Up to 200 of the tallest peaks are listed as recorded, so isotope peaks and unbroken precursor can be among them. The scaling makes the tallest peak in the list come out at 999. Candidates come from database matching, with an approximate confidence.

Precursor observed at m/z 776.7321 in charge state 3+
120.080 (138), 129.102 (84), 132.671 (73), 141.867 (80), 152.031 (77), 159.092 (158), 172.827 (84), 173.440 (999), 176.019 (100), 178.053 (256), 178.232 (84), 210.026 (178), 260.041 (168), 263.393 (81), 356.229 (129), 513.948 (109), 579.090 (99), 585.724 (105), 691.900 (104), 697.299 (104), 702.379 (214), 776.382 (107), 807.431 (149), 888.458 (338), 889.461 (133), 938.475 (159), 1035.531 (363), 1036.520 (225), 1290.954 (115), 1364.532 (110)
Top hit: KVQPPAADMNQLFWDQQLAK (prob. 0.90)
Precursor error: +0.5 ppm; Bonds covered: 6 of 19; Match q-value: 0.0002; Protein: GLIPR1-like protein 1 (Glipr1l1, Q9DAG6); Taxon: Mus musculus
Fragment annotation: 702.38 y6; 888.46 y7; 1035.53 y8; 356.23 b3; 807.43 b8; 938.48 b9; 129.10 y1-H2O; 120.08 imm(F); 159.09 imm(W); 889.46 y7 13C

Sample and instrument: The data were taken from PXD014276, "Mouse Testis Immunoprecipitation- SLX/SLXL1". The material is from Mus musculus. Experimental condition: material: testis lysate; treatment: SLX/SLXL1 antibody immunoprecipitation. For digestion, trypsin was used. Fragmentation by HCD.